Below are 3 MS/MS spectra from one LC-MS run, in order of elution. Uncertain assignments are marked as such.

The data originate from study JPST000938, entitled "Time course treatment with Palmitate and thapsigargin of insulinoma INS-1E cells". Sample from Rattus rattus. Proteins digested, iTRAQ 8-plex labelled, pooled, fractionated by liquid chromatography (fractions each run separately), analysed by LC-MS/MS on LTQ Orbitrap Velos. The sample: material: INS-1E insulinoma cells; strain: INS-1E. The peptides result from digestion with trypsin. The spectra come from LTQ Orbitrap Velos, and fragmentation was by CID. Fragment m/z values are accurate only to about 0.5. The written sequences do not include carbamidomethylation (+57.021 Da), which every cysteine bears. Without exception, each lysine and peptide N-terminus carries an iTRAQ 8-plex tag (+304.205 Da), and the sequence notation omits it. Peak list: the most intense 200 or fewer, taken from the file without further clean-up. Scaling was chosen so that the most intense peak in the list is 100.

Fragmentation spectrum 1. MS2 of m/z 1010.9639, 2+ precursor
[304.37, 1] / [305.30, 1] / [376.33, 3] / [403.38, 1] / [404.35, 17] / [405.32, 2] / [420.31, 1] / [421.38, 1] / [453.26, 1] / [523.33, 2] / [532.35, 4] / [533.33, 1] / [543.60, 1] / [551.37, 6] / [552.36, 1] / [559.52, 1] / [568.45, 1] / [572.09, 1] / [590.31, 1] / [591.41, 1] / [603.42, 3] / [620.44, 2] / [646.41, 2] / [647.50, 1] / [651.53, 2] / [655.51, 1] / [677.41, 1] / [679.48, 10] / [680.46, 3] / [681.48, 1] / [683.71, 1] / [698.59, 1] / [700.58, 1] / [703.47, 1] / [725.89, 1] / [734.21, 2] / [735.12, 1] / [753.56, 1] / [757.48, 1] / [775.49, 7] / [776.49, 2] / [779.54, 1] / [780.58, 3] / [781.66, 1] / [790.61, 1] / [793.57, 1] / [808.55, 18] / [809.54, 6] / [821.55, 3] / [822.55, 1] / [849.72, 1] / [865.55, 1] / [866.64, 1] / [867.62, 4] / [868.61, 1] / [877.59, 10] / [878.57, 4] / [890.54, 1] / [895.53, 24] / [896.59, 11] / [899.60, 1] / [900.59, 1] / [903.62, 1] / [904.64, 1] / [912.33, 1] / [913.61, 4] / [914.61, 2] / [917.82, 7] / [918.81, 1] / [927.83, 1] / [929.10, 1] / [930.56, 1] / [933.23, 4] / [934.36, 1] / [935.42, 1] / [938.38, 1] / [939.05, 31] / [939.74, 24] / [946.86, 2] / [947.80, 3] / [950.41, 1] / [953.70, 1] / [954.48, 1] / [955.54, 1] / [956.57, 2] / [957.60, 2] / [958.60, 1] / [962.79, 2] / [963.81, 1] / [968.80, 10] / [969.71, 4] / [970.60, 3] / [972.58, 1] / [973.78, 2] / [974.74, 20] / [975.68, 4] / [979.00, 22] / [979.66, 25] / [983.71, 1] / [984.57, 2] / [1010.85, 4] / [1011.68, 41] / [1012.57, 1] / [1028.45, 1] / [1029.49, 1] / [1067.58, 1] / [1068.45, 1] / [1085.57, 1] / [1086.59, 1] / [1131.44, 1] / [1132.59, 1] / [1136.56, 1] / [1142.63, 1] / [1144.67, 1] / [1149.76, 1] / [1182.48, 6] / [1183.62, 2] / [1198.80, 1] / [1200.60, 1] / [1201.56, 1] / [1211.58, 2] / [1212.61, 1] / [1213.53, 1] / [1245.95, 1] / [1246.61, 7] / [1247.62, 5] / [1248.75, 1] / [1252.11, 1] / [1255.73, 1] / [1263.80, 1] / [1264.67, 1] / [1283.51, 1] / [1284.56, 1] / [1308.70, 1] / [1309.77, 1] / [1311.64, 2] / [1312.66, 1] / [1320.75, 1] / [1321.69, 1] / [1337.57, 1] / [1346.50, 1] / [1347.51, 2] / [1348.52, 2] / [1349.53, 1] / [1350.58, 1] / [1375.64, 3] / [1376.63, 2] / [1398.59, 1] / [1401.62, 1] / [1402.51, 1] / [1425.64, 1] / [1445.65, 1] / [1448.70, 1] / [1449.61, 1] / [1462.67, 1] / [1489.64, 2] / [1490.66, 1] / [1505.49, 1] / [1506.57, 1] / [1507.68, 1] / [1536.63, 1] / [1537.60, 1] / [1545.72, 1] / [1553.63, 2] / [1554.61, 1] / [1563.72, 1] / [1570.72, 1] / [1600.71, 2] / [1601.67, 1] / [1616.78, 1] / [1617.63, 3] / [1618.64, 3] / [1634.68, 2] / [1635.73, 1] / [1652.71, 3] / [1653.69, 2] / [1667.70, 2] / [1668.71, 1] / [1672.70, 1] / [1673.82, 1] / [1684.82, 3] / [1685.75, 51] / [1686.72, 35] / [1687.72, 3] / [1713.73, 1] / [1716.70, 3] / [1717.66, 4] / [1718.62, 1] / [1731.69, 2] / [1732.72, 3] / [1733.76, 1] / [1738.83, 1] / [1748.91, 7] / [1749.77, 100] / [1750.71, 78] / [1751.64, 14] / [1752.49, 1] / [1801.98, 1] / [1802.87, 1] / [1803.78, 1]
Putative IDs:
1. VQAW[Dioxidation]YM[Oxidation]DESTADPR [highly likely]
Explained peaks:
376.33 a1
404.35 b1
405.32 b1 isotope
532.35 b2
533.33 b2 isotope
603.42 b3
775.49 y7
776.49 y7 isotope
821.55 b4
822.55 b4 isotope
956.57 a5
984.57 b5
1182.48 y10-H2O
1246.61 b7
1247.62 b7 isotope
1375.64 b8
1376.63 b8 isotope
1731.69 b12-H2O
1732.72 b12-NH3
1733.76 b12-NH3 isotope
1749.77 b12
1750.71 b12 isotope

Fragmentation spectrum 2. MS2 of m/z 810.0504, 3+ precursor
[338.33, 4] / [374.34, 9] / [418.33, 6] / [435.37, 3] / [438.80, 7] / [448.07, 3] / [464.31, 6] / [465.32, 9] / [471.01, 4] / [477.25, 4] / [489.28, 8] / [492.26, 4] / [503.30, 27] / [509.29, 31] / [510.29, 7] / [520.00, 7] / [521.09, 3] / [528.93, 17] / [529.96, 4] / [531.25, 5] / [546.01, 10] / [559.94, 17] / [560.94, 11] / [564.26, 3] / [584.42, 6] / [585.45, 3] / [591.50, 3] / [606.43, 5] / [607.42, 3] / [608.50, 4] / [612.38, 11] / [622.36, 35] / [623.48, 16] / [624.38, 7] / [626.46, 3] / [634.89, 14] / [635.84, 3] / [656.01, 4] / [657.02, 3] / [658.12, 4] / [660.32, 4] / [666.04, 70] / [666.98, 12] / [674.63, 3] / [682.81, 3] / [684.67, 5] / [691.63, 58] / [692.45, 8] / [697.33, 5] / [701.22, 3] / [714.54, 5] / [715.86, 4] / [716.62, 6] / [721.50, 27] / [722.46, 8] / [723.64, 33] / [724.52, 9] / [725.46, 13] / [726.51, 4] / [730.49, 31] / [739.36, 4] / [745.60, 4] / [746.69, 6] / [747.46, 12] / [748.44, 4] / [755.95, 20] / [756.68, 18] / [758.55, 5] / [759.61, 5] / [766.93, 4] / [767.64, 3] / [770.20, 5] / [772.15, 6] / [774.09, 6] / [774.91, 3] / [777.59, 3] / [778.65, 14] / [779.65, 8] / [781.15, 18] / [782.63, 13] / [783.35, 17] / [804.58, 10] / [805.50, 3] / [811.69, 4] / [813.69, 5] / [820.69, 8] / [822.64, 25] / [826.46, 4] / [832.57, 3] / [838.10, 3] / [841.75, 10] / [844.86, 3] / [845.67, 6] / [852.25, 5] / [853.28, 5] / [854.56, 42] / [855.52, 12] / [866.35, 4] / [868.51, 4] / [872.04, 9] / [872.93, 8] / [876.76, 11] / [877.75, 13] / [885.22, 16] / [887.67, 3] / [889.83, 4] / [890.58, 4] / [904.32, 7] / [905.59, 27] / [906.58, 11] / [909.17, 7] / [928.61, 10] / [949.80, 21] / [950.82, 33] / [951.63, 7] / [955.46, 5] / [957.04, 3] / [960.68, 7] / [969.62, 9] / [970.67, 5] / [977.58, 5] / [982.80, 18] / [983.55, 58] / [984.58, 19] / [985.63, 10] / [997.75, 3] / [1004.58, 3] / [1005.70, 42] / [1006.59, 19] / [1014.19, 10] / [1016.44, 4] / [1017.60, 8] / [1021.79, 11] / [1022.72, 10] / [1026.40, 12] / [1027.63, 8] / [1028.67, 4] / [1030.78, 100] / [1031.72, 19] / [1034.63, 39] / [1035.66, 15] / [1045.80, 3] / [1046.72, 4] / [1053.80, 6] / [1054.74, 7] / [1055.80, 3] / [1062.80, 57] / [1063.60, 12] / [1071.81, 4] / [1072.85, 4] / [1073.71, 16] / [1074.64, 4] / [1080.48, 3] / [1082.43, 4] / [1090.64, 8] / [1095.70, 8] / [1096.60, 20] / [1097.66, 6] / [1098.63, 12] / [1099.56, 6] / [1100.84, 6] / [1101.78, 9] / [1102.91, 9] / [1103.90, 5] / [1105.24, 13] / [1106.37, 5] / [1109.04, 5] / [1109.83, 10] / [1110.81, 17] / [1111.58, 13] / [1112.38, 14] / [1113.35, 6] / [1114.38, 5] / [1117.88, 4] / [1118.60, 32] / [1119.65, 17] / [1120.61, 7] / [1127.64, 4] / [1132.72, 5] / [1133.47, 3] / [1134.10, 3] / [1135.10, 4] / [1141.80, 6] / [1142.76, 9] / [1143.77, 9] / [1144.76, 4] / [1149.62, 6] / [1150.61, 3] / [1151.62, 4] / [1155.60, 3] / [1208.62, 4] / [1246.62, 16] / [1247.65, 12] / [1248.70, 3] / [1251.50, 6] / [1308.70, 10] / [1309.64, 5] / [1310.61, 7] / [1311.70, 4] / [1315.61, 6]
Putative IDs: unassigned

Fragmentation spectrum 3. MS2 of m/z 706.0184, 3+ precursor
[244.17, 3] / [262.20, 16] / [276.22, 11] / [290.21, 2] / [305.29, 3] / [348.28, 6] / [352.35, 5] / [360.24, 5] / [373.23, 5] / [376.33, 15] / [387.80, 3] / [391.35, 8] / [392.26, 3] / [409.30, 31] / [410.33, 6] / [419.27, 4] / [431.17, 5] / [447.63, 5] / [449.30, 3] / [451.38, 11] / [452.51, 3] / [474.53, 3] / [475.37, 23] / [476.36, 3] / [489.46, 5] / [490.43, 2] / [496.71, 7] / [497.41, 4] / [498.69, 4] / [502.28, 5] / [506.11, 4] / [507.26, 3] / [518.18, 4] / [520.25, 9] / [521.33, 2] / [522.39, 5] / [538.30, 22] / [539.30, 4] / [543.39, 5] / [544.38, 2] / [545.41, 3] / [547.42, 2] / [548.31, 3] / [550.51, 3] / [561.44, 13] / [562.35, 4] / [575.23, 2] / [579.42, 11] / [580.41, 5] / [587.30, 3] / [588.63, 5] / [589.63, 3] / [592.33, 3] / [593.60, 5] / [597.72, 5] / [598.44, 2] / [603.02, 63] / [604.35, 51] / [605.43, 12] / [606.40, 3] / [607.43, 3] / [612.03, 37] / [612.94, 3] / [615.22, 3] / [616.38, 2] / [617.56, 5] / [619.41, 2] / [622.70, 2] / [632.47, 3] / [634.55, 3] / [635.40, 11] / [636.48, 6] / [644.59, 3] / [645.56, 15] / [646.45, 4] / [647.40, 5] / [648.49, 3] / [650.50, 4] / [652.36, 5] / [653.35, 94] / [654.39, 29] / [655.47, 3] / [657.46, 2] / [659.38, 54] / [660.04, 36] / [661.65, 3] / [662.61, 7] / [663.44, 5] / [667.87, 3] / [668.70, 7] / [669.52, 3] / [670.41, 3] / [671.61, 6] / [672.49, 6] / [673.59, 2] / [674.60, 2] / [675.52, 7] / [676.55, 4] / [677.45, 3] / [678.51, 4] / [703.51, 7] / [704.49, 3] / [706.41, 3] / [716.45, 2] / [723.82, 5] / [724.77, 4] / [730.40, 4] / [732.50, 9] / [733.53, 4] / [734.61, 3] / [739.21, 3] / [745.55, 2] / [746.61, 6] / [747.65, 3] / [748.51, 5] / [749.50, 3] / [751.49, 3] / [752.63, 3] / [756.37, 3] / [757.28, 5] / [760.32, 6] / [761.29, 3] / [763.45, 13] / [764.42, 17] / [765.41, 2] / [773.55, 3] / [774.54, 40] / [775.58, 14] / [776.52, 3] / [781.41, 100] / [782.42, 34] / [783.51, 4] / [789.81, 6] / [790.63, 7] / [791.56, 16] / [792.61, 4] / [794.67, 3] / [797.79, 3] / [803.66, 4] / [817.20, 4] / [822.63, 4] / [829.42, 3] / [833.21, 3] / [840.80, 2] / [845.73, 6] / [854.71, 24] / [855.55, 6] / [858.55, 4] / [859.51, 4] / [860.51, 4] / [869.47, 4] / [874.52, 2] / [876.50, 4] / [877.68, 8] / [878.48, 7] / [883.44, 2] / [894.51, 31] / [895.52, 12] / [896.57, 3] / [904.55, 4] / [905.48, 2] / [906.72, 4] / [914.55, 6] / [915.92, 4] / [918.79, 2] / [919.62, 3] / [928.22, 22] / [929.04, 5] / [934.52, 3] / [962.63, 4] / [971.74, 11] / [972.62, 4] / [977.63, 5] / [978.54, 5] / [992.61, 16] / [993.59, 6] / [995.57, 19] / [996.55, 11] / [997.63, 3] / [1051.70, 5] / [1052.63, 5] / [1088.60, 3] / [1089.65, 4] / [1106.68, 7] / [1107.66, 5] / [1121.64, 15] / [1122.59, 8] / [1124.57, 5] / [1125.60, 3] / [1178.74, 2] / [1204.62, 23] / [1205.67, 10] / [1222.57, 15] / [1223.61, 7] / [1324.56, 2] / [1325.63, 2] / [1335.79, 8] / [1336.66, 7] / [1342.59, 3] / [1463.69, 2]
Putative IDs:
1. AVEVAW[Dioxidation]ETLQDEFSR [highly likely]
Explained peaks:
262.20 y2
376.33 b1
409.30 y3
410.33 y3 isotope
475.37 b2
476.36 b2 isotope
520.25 y4-H2O
538.30 y4
539.30 y4 isotope
561.44 b7^2+
603.02 b8-H2O^2+
604.35 b3
605.43 b3 isotope
612.03 b8^2+
635.40 y5-H2O
636.48 y5-H2O isotope
653.35 y5
654.39 y5 isotope
659.38 b9-H2O^2+
703.51 b4
704.49 b4 isotope
732.50 b10^2+
763.45 y6-H2O
764.42 y6-NH3
765.41 y6-NH3 isotope
774.54 b5
775.58 b5 isotope
781.41 y6
782.42 y6 isotope
854.71 b12^2+
894.51 y7
895.52 y7 isotope
928.22 b13^2+
971.74 b14^2+
992.61 b6
993.59 b6 isotope
995.57 y8
996.55 y8 isotope
1121.64 b7
1122.59 b7 isotope
1124.57 y9
1125.60 y9 isotope
1204.62 b8-H2O
1205.67 b8-H2O isotope
1222.57 b8
1223.61 b8 isotope
1335.79 b9
1336.66 b9 isotope